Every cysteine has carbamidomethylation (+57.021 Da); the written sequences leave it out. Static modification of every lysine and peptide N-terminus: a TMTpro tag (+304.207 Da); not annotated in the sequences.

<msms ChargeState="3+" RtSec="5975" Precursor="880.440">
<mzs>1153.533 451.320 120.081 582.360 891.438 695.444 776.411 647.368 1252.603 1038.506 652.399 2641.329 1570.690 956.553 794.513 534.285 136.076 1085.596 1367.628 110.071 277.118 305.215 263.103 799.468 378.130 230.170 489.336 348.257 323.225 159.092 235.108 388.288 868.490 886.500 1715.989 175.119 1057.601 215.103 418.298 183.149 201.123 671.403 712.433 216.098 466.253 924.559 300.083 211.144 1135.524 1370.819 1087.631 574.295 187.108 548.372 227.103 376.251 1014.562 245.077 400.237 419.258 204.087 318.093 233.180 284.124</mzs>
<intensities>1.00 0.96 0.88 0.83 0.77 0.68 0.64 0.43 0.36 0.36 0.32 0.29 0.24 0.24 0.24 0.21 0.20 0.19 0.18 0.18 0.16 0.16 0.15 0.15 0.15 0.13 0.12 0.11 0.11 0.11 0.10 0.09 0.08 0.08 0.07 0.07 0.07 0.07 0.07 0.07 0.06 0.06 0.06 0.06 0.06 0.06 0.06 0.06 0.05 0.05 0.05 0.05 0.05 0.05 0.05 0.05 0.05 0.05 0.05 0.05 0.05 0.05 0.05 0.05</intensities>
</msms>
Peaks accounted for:
  451.32 y1 +K
  582.36 y2 +M
  695.44 y3 +L
  794.51 y4 +V
  419.26 b1 +N
  534.29 b2 +D
  647.37 b3 +L
  776.41 b4 +E
  891.44 b5 +D
  1038.51 b6 +F
  1153.53 b7 +D
  1252.60 b8 +V
  1367.63 b9 +D
  1135.52 b7-H2O
  187.11 int DV-CO
  215.10 int DV
  235.11 int DF-CO
  245.08 int ED
  263.10 int DF
  277.12 int FE
  300.08 int DSD-H2O
  318.09 int DSD
  378.13 int DFD
  120.08 imm(F)
  305.22 whole tag
Plausible peptides:
1. NDLEDFDVDSDFEVLMK (99%)
Molecular formula: C104[13C]14H181N21[15N]4O40S; Calculated monoisotopic mass: 2638.2969 Da; Cleavages seen: 13 of 16; Source protein: Ryanodine receptor 2 (Ryr2, B0LPN4); Position in protein: 1325-1341; Precursor neutral mass: 2638.298 Da

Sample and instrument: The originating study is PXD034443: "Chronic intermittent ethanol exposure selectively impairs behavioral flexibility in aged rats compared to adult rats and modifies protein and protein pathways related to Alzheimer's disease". The material is from Rattus norvegicus. Sample details: material: hippocampus; time: young adult (8 weeks old at start); tmt mix: ethanol gavage and water gavage rats; fraction: 14. Digest: trypsin. The instrument used was Q Exactive HF.